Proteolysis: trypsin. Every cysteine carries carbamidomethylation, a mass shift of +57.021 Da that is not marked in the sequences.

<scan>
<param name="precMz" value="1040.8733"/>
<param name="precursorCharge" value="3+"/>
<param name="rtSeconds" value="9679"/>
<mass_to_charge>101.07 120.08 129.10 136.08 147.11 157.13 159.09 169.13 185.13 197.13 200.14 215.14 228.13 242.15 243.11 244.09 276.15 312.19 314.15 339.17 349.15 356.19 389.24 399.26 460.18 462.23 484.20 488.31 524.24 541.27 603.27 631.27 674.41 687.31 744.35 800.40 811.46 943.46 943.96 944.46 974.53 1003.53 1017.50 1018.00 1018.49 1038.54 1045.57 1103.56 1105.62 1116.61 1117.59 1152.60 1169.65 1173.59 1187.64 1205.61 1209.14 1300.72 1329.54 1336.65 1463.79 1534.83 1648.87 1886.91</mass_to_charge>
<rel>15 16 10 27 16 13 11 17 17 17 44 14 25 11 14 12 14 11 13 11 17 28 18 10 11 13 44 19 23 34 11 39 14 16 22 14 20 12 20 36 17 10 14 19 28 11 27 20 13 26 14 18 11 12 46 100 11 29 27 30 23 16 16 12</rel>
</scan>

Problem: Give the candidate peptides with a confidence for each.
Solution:
1) NLQNAYLVEANELNAYLAAAYHSVVIEK [99%]

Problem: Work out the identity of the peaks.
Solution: 147.11 is y1 | 276.15 is y2 | 389.24 is y3 | 488.31 is y4 | 674.41 is y6 | 811.46 is y7 | 974.53 is y8 | 1045.57 is y9 | 1116.61 is y10 | 1187.64 is y11 | 1300.72 is y12 | 1463.79 is y13 | 1534.83 is y14 | 1648.87 is y15 | 1038.54 is y19²⁺ | 1152.60 is y21²⁺ | 1209.14 is y22²⁺ | 228.13 is b2 | 356.19 is b3 | 541.27 is b5 | 129.10 is y1-H2O | 339.17 is b3-NH3 | 524.24 is b5-NH3 | 687.31 is b6-NH3 | 800.40 is b7-NH3 | 200.14 is a2 | 157.13 is LA-CO internal | 185.13 is LA internal | 242.15 is LQ internal | 243.11 is QN internal | 244.09 is NE internal | 314.15 is QNA internal | 349.15 is NAY internal | 399.26 is SVVI internal | 462.23 is NAYL internal | 101.07 is Q immonium | 136.08 is Y immonium

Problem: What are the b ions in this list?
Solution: b2, b3 and b5.

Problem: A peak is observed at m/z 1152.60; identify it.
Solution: The m/z 1152.60 peak is y21²⁺, meaning the last 21 residues (VEANELNAYLAAAYHSVVIEK), charge 2+.

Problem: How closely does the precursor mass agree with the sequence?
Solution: The mass error is +1.7 ppm, as the calculated m/z is 1040.8715.